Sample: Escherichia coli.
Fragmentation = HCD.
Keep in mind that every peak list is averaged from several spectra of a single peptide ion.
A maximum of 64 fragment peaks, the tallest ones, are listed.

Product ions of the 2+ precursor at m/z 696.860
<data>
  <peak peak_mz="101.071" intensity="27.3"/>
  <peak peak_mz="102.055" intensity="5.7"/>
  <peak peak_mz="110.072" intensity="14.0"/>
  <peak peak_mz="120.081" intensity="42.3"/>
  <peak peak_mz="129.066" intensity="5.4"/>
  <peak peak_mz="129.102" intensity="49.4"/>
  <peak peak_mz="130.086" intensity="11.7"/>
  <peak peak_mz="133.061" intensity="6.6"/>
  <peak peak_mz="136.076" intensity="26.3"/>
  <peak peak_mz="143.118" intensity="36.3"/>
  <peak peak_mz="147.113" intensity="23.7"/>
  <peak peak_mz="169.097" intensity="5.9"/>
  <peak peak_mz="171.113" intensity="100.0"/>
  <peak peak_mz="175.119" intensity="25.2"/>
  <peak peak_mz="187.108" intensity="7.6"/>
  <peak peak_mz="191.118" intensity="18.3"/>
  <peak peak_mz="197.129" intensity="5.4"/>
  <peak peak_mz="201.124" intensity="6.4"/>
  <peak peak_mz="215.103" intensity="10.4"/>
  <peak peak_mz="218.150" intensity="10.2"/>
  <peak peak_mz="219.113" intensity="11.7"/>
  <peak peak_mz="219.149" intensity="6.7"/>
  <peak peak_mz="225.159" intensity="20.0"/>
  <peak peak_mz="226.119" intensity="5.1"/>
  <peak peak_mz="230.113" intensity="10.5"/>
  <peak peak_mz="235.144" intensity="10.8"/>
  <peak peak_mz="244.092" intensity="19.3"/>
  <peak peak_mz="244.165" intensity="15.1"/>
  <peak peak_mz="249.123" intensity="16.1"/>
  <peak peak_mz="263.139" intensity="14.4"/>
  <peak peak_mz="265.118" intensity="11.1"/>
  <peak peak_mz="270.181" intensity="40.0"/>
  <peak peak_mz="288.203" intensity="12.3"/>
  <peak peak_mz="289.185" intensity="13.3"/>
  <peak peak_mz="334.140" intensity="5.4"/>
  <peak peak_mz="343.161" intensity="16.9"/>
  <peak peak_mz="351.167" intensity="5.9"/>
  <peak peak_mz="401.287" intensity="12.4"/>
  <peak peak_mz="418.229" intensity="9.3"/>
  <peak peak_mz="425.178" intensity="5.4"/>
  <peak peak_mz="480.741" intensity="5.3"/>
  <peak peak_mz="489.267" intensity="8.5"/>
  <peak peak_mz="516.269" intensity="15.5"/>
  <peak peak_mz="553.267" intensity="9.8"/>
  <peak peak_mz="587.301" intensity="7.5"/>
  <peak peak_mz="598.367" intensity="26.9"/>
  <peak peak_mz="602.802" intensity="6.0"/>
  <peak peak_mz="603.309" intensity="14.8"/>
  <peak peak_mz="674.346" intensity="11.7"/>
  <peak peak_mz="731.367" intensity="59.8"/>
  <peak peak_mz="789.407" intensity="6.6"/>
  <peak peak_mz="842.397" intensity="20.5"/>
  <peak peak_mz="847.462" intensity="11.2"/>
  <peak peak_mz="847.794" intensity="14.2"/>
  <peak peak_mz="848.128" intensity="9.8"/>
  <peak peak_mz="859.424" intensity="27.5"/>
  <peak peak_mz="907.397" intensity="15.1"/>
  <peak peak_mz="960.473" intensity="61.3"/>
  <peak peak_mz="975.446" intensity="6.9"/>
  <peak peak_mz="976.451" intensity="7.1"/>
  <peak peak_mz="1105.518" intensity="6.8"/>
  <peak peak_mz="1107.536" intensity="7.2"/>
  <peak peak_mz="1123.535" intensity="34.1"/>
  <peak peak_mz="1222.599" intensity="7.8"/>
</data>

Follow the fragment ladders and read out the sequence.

The precursor at m/z 696.860, charge 2+, has a neutral mass of 1391.705 Da.

y ladder, read from the C-terminal end, beginning with water plus a proton (19.018):
y1 147.113: +128.095 = K
y2 218.150: +71.037 = A
y3 289.185: +71.035 = A
y4 418.229: +129.044 = E
y5 489.267: +71.038 = A
y6 603.309: +114.042 = N
y7 674.346: +71.037 = A
y8 731.367: +57.021 = G
y9 859.424: +128.057 = Q
y10 960.473: +101.049 = T
y11 1123.535: +163.062 = a gap consistent with Y
y12 1222.599: +99.064 = V
Subtracting the last y ion from MH+: 170.11 = possibly A + V, or G + L/I (order not shown)

b series, N-terminal end first, starting from the mass of a proton (1.007):
b2 171.113: +170.106 = possibly A + V, or G + L/I (order not shown)
b3 270.181: +99.068 = V

Combined: <gap 170.106>V<gap 163.062>TQGANAEAAK. These steps give only the mass of each gap.

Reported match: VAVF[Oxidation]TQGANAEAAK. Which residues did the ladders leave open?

VA weighs 170.106, for the gap of 170.106.
F[Oxidation] weighs 163.063, for the gap of 163.062.
Its calculated mass is 1391.704 Da, and the precursor gives 1391.705.

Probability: 0.99
What each peak is: 101.071 -> immonium Q, 102.055 -> immonium E, 120.081 -> immonium F, 129.066 -> internal GA, 129.102 -> y1-18, 130.086 -> y1-17, 143.118 -> a2, 147.113 -> y1, 171.113 -> b2, 201.124 -> y2-17, 218.150 -> y2, 230.113 -> internal TQ, 235.144 -> internal VF[Oxidation]-28, 263.139 -> internal VF[Oxidation], 265.118 -> internal F[Oxidation]T, 270.181 -> b3, 289.185 -> y3, 343.161 -> internal AEAA, 418.229 -> y4, 480.741 -> y10^2, 489.267 -> y5, 553.267 -> y11-18^2, 602.802 -> y12-18^2, 603.309 -> y6, 674.346 -> y7, 731.367 -> y8, 842.397 -> y9-17, 859.424 -> y9, 960.473 -> y10, 1105.518 -> y11-18, 1123.535 -> y11, 1222.599 -> y12